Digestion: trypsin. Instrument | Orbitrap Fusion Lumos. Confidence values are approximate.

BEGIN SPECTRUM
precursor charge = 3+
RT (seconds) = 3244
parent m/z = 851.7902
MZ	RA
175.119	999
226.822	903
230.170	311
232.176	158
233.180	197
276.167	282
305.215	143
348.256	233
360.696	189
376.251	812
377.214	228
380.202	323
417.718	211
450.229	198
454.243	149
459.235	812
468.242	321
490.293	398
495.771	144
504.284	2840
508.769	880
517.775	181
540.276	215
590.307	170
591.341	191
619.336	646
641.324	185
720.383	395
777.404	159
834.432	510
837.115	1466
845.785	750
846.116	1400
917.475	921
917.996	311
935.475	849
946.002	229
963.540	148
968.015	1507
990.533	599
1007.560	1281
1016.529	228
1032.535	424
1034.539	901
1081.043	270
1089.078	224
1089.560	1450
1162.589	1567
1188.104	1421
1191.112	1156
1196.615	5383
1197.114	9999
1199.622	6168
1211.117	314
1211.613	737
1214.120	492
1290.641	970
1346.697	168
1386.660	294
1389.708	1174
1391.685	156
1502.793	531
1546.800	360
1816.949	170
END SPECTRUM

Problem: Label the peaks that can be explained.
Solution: 175.119: y1, 276.167: y2, 305.215: cleaved tag, 348.256: a1, 376.251: b1, 377.214: y3, 417.718: y7-NH3 2+, 490.293: b2, 495.771: y8-NH3 2+, 504.284: y8 2+, 540.276: y4, 590.307: y10 2+, 591.341: a3, 619.336: b3, 641.324: y5, 720.383: b4, 777.404: b5, 834.432: b6, 845.785: precursor-H2O 3+, 846.116: precursor-NH3 3+, 935.475: b7, 968.015: y18 2+, 990.533: y8-NH3, 1007.560: y8, 1016.529: b8-H2O, 1032.535: y19 2+, 1034.539: b8, 1081.043: y20-NH3 2+, 1089.078: b18 2+, 1089.560: y20 2+, 1162.589: y10-NH3, 1290.641: y11-NH3, 1389.708: y12-NH3, 1502.793: y13-NH3, 1546.800: b13, 1816.949: y17-NH3

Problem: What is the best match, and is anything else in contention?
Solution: [TMTpro]-ANETGGTVIVQGDRPLTYTTR
ID confidence: 99%

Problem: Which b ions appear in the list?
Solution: b1, b2, b3, b4, b5, b6, b7, b8, b13 and b18.

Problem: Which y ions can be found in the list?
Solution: y1, y2, y3, y4, y5, y8, y10, y18, y19 and y20.